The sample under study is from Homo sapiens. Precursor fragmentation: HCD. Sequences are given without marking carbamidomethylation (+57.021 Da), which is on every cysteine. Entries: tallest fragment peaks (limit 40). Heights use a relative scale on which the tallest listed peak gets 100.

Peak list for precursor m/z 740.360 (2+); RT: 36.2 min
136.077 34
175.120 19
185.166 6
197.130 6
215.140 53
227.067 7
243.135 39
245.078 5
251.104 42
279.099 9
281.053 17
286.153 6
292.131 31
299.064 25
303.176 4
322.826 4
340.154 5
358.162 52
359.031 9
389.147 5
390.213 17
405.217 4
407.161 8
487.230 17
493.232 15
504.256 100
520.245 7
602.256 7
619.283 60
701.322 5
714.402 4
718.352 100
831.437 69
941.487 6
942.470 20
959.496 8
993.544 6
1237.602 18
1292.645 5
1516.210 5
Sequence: LEDYQIVDNSQR (0.99)
PTMs: none
Monoisotopic mass: 1478.7001 Da
Organism: Homo sapiens
Neutral mass: 1478.705 Da
Order not shown by the fragments: L1-E2
Peak identities:
136.08 Imm-Y
175.12 y1
215.14 a2
227.07 int. ED-H2O
243.14 b2
245.08 int. ED
251.10 int. DY-CO
279.10 int. DY
286.15 y2-NH3
292.13 int. YQ
303.18 y2
340.15 b3-H2O
358.16 b3
390.21 y3
405.22 int. YQI
407.16 int. DYQ
487.23 y4-NH3
504.26 y4
520.25 int. DYQI
602.26 y5-NH3
619.28 y5
701.32 y6-NH3
718.35 y6
831.44 y7
941.49 y8-H2O
942.47 y8-NH3
959.50 y8